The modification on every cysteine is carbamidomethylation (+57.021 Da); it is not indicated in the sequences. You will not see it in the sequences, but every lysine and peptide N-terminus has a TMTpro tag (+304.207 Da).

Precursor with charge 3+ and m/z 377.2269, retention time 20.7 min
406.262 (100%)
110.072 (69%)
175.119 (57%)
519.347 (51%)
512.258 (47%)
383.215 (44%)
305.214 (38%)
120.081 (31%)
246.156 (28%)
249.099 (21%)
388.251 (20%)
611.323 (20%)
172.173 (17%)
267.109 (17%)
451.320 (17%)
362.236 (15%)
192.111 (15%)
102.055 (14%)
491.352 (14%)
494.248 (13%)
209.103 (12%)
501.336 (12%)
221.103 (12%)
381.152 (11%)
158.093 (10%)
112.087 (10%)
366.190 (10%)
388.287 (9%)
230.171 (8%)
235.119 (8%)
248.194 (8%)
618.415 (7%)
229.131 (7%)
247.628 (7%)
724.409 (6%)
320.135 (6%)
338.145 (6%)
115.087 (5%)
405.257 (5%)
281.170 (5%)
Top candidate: TLVEHAR
ID confidence: confident
Also possible: none
Formula: C43[13C]7H85N13[15N]2O14
Theoretical neutral mass: 1128.6576 Da
Order not fixed by the main ion series: none
Ion assignments: 102.055 -> imm. E; 110.072 -> imm. H; 112.087 -> imm. R-NH3; 158.093 -> y1-NH3; 175.119 -> y1; 192.111 -> y3²⁺; 209.103 -> internal HA; 229.131 -> y2-NH3; 246.156 -> y2; 247.628 -> y4-H2O²⁺; 249.099 -> internal EH-H2O; 267.109 -> internal EH; 305.214 -> tag ion; 320.135 -> internal EHA-H2O; 338.145 -> internal EHA; 366.190 -> y3-NH3; 383.215 -> y3; 406.262 -> b1; 491.352 -> a2; 494.248 -> y4-H2O; 501.336 -> b2-H2O; 512.258 -> y4; 519.347 -> b2; 611.323 -> y5; 618.415 -> b3; 724.409 -> y6

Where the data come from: The sample was sourced from Arabidopsis thaliana. Experimental condition: material: seedlings; medium: MS solid medium. Digest: trypsin. Acquired on Q Exactive HF with HCD.